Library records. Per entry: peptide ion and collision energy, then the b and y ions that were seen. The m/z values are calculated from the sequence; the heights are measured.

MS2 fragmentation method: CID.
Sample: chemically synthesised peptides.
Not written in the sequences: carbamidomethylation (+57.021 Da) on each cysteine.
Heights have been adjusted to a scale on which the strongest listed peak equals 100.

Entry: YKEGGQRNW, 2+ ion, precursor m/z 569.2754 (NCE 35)
205.0972: 1 [y1]
239.6185: 1 [b4^2]
292.1656: 27 [b2]
319.1401: 2 [y2]
421.2082: 22 [b3]
467.2305: 19 [b8^2]
475.2412: 4 [y3]
478.2296: 2 [b4]
487.7438: 25 [y8^2]
535.2511: 1 [b5]
603.2997: 3 [y4]
660.3212: 9 [y5]
663.3097: 2 [b6]
717.3427: 51 [y6]
819.4108: 5 [b7]
846.3853: 100 [y7]
933.4537: 3 [b8]

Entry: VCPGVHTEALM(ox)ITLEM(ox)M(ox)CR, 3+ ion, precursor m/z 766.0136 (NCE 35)
260.1064: 7 [b2]
335.1496: 3 [y2]
376.1814: 2 [b7^2]
379.6351: 1 [y5^2]
414.1806: 2 [b4]
436.1772: 3 [y6^2]
482.1850: 6 [y3]
486.7010: 3 [y7^2]
513.2490: 3 [b5]
532.7633: 3 [b10^2]
543.2430: 4 [y8^2]
606.2810: 17 [b11^2]
616.7607: 4 [y9^2]
629.2204: 13 [y4]
650.3079: 3 [b6]
662.8231: 15 [b12^2]
673.3028: 4 [y10^2]
708.8214: 5 [y11^2]
713.3469: 15 [b13^2]
751.3556: 3 [b7]
758.2630: 28 [y5]
834.4102: 9 [b15^2]
871.3470: 19 [y6]
880.3982: 2 [b8]
892.3959: 6 [y14^2]
907.9279: 8 [b16^2]
941.9301: 2 [y15^2]
951.4353: 3 [b9]
970.4409: 3 [y16^2]
972.3947: 19 [y7]
981.4456: 9 [b17^2]
1018.9672: 100 [y17^2]
1061.4609: 6 [b18^2]
1064.5193: 4 [b10]
1085.4788: 11 [y8]
1098.9825: 1 [y18^2]
1211.5547: 2 [b11]
1232.5142: 2 [y9]
1324.6388: 2 [b12]
1538.7705: 1 [b14]

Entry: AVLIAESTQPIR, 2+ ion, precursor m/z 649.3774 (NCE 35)
284.1969: 15 [b3]
288.2030: 1 [y2]
385.2558: 100 [y3]
397.2809: 15 [b4]
468.3181: 14 [b5]
507.7826: 5 [y9^2]
513.3143: 36 [y4]
564.3246: 16 [y10^2]
597.3607: 29 [b6]
614.3621: 21 [y5]
684.3926: 14 [b7]
701.3940: 26 [y6]
785.4404: 15 [b8]
830.4366: 32 [y7]
901.4738: 47 [y8]
913.4989: 73 [b9]
1010.5517: 1 [b10]
1014.5579: 13 [y9]
1123.6357: 24 [b11]
1127.6418: 4 [y10]

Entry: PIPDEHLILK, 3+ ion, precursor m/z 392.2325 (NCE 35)
147.1128: 1 [y1]
211.1441: 17 [b2]
260.1969: 2 [y2]
345.1663: 2 [b6^2]
373.2809: 3 [y3]
376.7369: 21 [y6^2]
401.7083: 1 [b7^2]
423.2238: 6 [b4]
458.2504: 2 [b8^2]
482.7767: 100 [y8^2]
486.3650: 2 [y4]
514.7924: 1 [b9^2]
539.3188: 4 [y9^2]
752.4665: 2 [y6]

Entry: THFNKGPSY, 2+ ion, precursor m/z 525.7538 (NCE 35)
239.1139: 50 [b2]
269.1132: 1 [y2]
366.1660: 4 [y3]
386.1823: 16 [b3]
391.7008: 4 [b7^2]
423.1874: 6 [y4]
435.2169: 7 [b8^2]
475.2299: 35 [y8^2]
500.2252: 2 [b4]
551.2824: 5 [y5]
628.3202: 4 [b5]
665.3253: 19 [y6]
685.3416: 3 [b6]
812.3937: 100 [y7]
869.4265: 1 [b8]

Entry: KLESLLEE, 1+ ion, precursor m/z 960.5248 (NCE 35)
371.2289: 7 [b3]
390.1871: 2 [y3]
458.2609: 3 [b4]
571.3450: 30 [b5]
590.3032: 2 [y5]
684.4291: 73 [b6]
719.3458: 3 [y6]
813.4716: 100 [b7]
832.4299: 5 [y7]